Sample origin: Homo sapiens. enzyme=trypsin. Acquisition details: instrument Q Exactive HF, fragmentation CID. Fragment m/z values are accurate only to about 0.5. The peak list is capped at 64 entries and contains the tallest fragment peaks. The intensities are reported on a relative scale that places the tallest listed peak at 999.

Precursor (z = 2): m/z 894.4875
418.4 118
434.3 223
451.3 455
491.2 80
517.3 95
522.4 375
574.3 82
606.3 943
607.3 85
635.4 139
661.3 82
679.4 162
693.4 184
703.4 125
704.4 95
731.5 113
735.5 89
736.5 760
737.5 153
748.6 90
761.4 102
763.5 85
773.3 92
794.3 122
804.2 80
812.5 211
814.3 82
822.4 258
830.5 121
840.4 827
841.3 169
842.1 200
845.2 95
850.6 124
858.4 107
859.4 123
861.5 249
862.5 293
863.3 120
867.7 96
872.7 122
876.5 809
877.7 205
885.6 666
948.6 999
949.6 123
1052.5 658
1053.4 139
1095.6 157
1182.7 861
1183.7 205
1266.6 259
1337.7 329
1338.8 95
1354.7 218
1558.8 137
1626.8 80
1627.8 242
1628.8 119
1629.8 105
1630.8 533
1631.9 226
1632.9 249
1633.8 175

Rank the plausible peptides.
{"(+304.21)-EGDSFPDTLAK(+304.21)": "near certain, 99%"}

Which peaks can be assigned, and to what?
434.3 (b1), 451.3 (y1), 491.2 (b2), 522.4 (y2), 606.3 (b3), 607.3 (b3 isotope), 635.4 (y3), 693.4 (b4), 736.5 (y4), 737.5 (y4 isotope), 812.5 (a5), 822.4 (b5-H2O), 840.4 (b5), 841.3 (b5 isotope), 885.6 (parent-H2O 2+), 948.6 (y6), 949.6 (y6 isotope), 1052.5 (b7), 1053.4 (b7 isotope), 1095.6 (y7), 1182.7 (y8), 1183.7 (y8 isotope), 1266.6 (b9), 1337.7 (b10), 1338.8 (b10 isotope), 1354.7 (y10)

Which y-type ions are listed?
y1, y2, y3, y4, y6, y7, y8 and y10.

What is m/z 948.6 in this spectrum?
The peak at m/z 948.6 comes from y6, that is, the last 6 residues (PDTLAK), charge 1+.

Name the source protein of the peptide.
Isoform 4 of Microtubule-associated protein 4 (MAP4, P27816-4), residues 60 to 70.

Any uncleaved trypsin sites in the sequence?
No.